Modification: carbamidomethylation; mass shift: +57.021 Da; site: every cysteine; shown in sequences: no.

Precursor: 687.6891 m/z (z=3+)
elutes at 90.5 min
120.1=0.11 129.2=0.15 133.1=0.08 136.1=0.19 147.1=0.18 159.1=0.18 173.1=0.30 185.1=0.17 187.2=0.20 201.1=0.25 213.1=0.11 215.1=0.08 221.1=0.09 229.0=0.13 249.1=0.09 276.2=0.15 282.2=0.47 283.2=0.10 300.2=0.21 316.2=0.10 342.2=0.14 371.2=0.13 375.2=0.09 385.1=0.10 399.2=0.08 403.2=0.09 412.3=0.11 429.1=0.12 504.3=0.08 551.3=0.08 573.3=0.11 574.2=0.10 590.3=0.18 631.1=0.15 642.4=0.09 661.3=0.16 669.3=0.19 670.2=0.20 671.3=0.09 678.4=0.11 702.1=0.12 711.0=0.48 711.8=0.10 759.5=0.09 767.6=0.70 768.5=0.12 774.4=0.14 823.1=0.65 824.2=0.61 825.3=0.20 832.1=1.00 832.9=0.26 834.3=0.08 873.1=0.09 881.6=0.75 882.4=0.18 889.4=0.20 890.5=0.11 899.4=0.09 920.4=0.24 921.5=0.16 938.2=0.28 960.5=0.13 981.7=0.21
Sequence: VSLVELCDGQADLASKVEK - 99%
Elemental formula: C87H149N23O32S; Theoretical neutral mass: 2060.0460 Da; Share of listed intensity explained: 55%; Bond coverage: 15 of 18; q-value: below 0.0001; Source protein: Constitutive coactivator of PPAR-gamma-like protein 2 (Fam120c, Q8C3F2); Position in protein: 865-883; Protein's organism: Mus musculus; Measured neutral mass: 2060.045 Da; Order not fixed by the main ion series: D8-Q10, S15-K16
Assignments:
| m/z | ion |
|---|---|
| 147.1 | y1 |
| 276.2 | y2 |
| 375.2 | y3 |
| 590.3 | y5 |
| 661.3 | y6 |
| 774.4 | y7 |
| 889.4 | y8 |
| 960.5 | y9 |
| 631.1 | y12 2+ |
| 711.0 | y13 2+ |
| 767.6 | y14 2+ |
| 832.1 | y15 2+ |
| 881.6 | y16 2+ |
| 938.2 | y17 2+ |
| 981.7 | y18 2+ |
| 187.2 | b2 |
| 300.2 | b3 |
| 399.2 | b4 |
| 551.3 | b10 2+ |
| 823.1 | y15-H2O 2+ |
| 282.2 | b3-H2O |
| 159.1 | a2 |
| 371.2 | a4 |
| 573.3 | y11 2+ or y5-NH3 |
| 890.5 | y8 isotope |

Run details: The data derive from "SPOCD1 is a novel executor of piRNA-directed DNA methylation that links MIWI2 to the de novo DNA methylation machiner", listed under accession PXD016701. The sample comes from Mus musculus. Recorded for this sample: material: foetal testis; time: embryonic day 16.5; genotype: Spocd1 HA-tagged (Spocd1HA/+); treatment: benzonase; extract: anti-HA immunoprecipitation. Protease for the digest: trypsin. Which instrument and fragmentation? Orbitrap Fusion Lumos and HCD. Fragments were measured at unit resolution, so match them within 0.5 m/z.